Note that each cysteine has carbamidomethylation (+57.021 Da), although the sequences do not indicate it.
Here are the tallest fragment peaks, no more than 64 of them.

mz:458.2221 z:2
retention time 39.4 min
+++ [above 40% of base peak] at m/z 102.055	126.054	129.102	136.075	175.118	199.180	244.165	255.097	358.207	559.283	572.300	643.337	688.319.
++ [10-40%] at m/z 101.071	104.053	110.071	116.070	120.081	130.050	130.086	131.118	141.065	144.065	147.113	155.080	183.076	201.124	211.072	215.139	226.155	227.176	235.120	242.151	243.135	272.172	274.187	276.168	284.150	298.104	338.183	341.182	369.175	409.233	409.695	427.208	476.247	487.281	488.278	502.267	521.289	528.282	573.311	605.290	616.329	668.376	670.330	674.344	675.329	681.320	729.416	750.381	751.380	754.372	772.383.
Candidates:
  [Acetyl]-TEADVNPK, 0.99
Mods: acetylation on the N-terminus
Mass error: -5.3 ppm
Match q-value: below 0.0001
Peak identities: 147.113: y1, 244.165: y2, 358.207: y3, 572.300: y5, 643.337: y6, 772.383: y7, 144.065: b1, 129.102: y1-H2O, 130.086: y1-NH3, 226.155: y2-H2O, 341.182: y3-NH3, 754.372: y7-H2O, 255.097: b2-H2O, 116.070: a1, 102.055: E immonium

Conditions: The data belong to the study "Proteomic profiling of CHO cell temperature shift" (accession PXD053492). The sample was taken from Cricetulus griseus. Enzyme used for proteolysis: trypsin. Spectra were recorded on Orbitrap Eclipse using HCD fragmentation.